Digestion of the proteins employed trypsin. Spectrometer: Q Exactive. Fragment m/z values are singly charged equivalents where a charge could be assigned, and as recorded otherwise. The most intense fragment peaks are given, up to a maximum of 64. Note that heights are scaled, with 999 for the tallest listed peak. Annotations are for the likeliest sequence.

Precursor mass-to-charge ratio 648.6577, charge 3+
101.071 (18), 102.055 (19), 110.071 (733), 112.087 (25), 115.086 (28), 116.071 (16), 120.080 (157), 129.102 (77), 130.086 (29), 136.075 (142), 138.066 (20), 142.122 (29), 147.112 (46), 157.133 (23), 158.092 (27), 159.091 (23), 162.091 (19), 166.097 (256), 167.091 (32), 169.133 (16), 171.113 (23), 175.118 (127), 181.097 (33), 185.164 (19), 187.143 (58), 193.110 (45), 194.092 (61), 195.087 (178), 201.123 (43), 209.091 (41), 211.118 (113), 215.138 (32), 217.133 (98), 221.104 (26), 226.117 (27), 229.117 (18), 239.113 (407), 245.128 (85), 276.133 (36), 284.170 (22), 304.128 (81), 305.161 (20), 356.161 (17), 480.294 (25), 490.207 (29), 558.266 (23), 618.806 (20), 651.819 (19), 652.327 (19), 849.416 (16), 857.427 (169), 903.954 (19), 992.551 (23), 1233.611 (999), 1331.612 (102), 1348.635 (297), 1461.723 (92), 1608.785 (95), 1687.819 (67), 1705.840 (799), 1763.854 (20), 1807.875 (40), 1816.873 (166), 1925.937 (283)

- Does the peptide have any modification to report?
  Yes, the peptide carries deamidation on N6.

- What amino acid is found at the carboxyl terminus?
  It is arginine (R).

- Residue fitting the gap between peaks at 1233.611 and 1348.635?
  The spacing comes out at 115.024. That corresponds to asparagine (N) with deamidation, residue mass 115.027.

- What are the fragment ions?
  175.118 = y_1 | 857.427 = y_6 | 1233.611 = y_9 | 1348.635 = y_10 | 1461.723 = y_11 | 1608.785 = y_12 | 1705.840 = y_13 | 903.954 = y_14^2 | 239.113 = b_2 | 158.092 = y_1-NH3 | 305.161 = y_2-NH3 | 1331.612 = y_10-NH3 | 221.104 = b_2-H2O | 211.118 = a_2 | 201.123 = int(LN(deam)-CO) | 217.133 = int(PF-CO) | 226.117 = int(PQ) | 229.117 = int(LN(deam)) | 245.128 = int(PF) | 276.133 = int(QF) | 101.071 = Q immonium | 110.071 = H immonium | 112.087 = R-NH3 immonium | 120.080 = F immonium | 136.075 = Y immonium

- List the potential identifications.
  #1 HTPFLN(deam)GYRPQFYFR	98%

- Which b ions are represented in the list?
  b2.

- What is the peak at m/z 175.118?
  That's y_1 at m/z 175.118, in other words the last residue (R), charge 1+.

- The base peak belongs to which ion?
  You are looking at y_9 at m/z 1233.611, which corresponds to the last 9 residues (GYRPQFYFR), charge 1+.

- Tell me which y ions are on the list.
  y1, y6, y9, y10, y11, y12, y13 and y14.